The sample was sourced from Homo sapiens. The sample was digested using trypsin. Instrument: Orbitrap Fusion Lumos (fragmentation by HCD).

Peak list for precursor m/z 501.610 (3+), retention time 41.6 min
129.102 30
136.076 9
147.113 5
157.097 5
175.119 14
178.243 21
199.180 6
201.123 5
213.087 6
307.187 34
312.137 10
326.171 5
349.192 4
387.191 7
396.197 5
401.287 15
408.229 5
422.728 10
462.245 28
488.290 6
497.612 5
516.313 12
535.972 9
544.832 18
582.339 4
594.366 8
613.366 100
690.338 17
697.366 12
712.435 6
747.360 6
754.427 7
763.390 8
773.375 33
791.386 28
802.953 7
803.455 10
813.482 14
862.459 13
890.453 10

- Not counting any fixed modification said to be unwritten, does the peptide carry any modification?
  No reportable modification.

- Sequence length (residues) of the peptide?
  Length: 13 residues.

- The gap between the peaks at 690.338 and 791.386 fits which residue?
  It works out to 101.048, which fits threonine (T) (residue mass 101.048).

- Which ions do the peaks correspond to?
  175.12 y1 +R, 401.29 y3 +LL, 516.31 y4 +D, 613.37 y5 +P, 307.19 y5^2, 712.44 y6 +V, 813.48 y7 +T, 462.25 b4, 690.34 b6 +PM, 791.39 b7 +T, 396.20 b7^2, 890.45 b8 +V, 773.38 b7-H2O, 387.19 b7-H2O^2, 763.39 a7, 862.46 a8, 201.12 int. TV, 213.09 int. PD, 326.17 int. PDL

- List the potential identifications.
  RGFTPMTVPDLLR
Conf.: very high, 99%
Lower-ranked matches: nothing close

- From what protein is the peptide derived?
  Serine--tRNA ligase, mitochondrial (SARS2, Q9NP81), residues 253 to 265.

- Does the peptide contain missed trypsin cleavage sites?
  Yes; the enzyme missed 1, after R1.